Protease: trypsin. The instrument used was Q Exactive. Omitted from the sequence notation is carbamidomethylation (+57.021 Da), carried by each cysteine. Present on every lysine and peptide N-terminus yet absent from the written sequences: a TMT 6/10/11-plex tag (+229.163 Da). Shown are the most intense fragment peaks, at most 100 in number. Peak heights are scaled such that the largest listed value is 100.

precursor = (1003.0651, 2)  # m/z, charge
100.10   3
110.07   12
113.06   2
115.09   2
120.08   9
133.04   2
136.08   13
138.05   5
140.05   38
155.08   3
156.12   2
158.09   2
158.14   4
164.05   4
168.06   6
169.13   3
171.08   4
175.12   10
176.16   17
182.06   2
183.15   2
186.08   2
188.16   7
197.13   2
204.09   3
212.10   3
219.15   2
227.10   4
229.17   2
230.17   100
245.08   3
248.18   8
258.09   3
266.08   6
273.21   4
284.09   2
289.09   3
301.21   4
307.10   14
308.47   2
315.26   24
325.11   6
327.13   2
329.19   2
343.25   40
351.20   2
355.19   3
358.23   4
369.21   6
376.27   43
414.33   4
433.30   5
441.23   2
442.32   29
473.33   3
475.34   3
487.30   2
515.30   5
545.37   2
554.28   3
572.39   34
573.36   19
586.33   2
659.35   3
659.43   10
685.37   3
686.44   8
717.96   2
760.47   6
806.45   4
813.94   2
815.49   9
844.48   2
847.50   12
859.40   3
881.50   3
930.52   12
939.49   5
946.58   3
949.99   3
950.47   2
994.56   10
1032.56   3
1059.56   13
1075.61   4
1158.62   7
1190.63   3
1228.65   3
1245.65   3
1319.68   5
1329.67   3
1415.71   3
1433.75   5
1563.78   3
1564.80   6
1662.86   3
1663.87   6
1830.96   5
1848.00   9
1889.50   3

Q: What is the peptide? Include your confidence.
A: IVMLEDEVSTSPVK - 0.99

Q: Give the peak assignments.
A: int. PV-CO at 169.13; int. PV at 197.13; tag ion at 230.17; int. ED at 245.08; a1 at 315.26; b1 at 343.25; y1 at 376.27; a2 at 414.33; b2 at 442.32; y2 at 475.34; a3 at 545.37; y3 at 572.39; b3 at 573.36; y4 at 659.43; b4 at 686.44; y5 at 760.47; b5 at 815.49; y6 at 847.50; b6 at 930.52; y7 at 946.58; precursor-NH3++ at 994.56; b7 at 1059.56; y8 at 1075.61; b8 at 1158.62; y9 at 1190.63; b9 at 1245.65; y10 at 1319.68; b11-H2O at 1415.71; b11 at 1433.75; y13 at 1662.86

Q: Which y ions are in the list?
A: y1, y2, y3, y4, y5, y6, y7, y8, y9, y10 and y13.

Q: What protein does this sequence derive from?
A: Intraflagellar transport protein 74 homolog (NEMVEDRAFT_v1g235861, A7SRQ9), residues 235 to 248.

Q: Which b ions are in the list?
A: b1, b2, b3, b4, b5, b6, b7, b8, b9 and b11.

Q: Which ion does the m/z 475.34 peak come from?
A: Identity of m/z 475.34: y2 - the last 2 residues (VK), charge 1+.